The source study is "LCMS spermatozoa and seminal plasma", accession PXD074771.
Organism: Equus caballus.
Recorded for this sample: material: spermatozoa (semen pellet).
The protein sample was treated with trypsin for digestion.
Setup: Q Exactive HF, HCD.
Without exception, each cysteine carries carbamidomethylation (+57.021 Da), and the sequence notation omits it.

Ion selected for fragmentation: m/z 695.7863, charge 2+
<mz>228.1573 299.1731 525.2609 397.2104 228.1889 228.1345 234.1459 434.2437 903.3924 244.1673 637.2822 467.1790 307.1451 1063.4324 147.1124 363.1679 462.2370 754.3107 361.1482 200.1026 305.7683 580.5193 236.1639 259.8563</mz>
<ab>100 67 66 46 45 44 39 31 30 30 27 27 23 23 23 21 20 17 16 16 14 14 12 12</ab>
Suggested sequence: AGAQCHEGLCCK
Posterior probability: 0.99
Modified residues: only the fixed ones; Formula: C53H87N19O19S3; Mass error: -0.5 ppm; Bond coverage: 7 of 11; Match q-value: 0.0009; Organism: Equus caballus; Observed mass: 1389.558 Da
Ions assigned:
147.1124 → y1
200.1026 → b3
307.1451 → y2
467.1790 → y3
637.2822 → y5
754.3107 → b7
903.3924 → y7
1063.4324 → y8